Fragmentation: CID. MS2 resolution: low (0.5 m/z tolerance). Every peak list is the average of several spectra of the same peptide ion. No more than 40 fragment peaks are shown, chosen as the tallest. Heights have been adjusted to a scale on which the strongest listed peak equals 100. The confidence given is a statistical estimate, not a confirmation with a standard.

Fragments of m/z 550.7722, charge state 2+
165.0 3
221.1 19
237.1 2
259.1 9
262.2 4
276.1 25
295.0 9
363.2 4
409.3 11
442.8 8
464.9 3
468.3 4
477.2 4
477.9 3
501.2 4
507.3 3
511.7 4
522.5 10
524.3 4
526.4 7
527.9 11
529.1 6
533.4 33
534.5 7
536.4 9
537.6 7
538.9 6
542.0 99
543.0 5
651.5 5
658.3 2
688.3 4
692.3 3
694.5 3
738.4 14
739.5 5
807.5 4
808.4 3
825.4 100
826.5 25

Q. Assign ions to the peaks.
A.
262.2,y_2 +SR
409.3,y_3 +F
522.5,y_4 +I
651.5,y_5 +E
738.4,y_6 +S
825.4,y_7 +S
276.1,b_2 +FQ
363.2,b_3 +S
692.3,b_6 +SEI
807.5,y_7-H2O
259.1,b_2-NH3
542.0,precursor-H2O++
739.5,y_6 13C
826.5,y_7 13C

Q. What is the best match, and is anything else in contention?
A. FQSSEIFSR
ID confidence: 99%

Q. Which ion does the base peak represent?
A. m/z 825.4 is identified as y_7, representing the last 7 residues (SSEIFSR), charge 1+.